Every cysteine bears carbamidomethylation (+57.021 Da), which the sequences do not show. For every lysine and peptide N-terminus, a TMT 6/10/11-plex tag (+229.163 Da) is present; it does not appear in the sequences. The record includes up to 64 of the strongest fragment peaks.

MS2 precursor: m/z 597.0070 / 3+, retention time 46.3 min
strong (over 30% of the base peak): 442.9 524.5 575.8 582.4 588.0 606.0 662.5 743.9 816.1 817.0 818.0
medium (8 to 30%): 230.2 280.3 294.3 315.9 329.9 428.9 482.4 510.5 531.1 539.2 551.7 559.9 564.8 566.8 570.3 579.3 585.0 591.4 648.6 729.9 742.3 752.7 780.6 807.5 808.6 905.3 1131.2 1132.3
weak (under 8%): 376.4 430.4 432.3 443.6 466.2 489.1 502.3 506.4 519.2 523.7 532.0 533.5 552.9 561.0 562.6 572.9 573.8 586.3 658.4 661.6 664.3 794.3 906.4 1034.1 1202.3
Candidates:
#1 KAPEYYLYQR (prob. 99%)
Mods: only the fixed ones
Error: +0.9 ppm
Matched intensity: 37%
Cleavages seen: 7 of 9
From protein: Metal transporter CNNM2 (CNNM2, Q9H8M5)
Protein positions: 670-679
Taxon: Homo sapiens
Stretches of unproven order: P3-E4, Q9-R10
Matched peaks:
b1++: 294.3
b2++: 329.9
b4++: 442.9
y3+: 466.2
b5++: 524.5
y8++: 566.8
y4+: 579.3
b6++: 606.0
b2+: 658.4
b7++: 662.5
y5+: 742.3
b8++: 743.9
y6+: 905.3
y6+ iso1: 906.4
y8+: 1131.2
y8+ iso1: 1132.3
y9+: 1202.3

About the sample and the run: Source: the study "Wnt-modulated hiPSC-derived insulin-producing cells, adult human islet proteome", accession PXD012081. Sample species: Homo sapiens. Enzyme used for proteolysis: trypsin. MS instrument: Orbitrap Fusion | fragmentation: CID. The fragment scans are low resolution (about ±0.5 m/z).